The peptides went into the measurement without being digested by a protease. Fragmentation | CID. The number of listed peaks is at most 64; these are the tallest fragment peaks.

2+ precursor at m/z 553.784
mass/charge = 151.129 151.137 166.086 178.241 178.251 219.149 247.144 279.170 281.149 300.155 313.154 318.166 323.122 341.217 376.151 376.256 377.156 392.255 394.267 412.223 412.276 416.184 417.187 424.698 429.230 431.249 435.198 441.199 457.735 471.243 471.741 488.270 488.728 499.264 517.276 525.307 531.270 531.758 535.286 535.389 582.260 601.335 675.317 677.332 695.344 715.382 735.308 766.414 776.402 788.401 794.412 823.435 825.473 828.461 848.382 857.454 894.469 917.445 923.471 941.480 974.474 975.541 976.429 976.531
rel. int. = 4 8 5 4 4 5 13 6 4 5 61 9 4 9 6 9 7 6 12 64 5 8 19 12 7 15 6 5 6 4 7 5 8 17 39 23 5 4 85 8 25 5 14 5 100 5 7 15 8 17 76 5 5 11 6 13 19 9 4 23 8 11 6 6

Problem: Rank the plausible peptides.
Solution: VYSTMLVFF
How sure: good, 85%
Runners-up: M[+15.9949]IFSSLVFF, speculative, 10%
Different peptides fit this precursor.

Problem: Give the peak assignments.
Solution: {"166.09": "y1", "313.15": "y2", "412.22": "y3", "525.31": "y4", "582.26": "b5", "695.34": "b6", "794.41": "b7", "941.48": "b8", "677.33": "b6-H2O", "776.40": "b7-H2O", "923.47": "b8-H2O", "766.41": "a7", "219.15": "internal-VF-CO", "247.14": "internal-VF"}

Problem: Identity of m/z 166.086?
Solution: m/z 166.086 is y1: the last residue (F), charge 1+.

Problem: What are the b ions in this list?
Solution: b5, b6, b7 and b8.